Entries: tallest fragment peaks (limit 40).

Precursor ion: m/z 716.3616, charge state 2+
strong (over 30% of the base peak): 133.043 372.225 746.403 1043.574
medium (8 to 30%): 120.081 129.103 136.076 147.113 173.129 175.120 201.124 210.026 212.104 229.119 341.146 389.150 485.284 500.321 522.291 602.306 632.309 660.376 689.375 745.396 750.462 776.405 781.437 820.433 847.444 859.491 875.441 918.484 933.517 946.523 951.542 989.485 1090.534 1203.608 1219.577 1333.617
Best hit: VEC[+57.0215]PSLSEEILR
Estimated probability: 0.99
Chemical formula: C60H102N16O22S
Calculated mass: 1430.7075 Da
Backbone bonds with an ion: 6 of 11
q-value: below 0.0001
Organism: Homo sapiens
Annotation: {"y9": 1043.574, "C(cam) immonium": 133.043, "y6": 746.403, "y1": 175.120, "a2": 201.124, "b2": 229.119, "y10": 1203.608, "y8": 946.523, "y10++": 602.306, "y9++": 522.291, "b3": 389.150, "y7": 859.491}

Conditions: The sample was prepared from Homo sapiens. Recorded for this sample: material: stress granule immunoprecipitate; genotype: FUS P525L; treatment: anti-GFP pull-down (GFP-G3BP1); stress: sodium arsenite 0.5 mM. The proteins underwent trypsin digestion. Data were collected with HCD fragmentation on Orbitrap Exploris 480.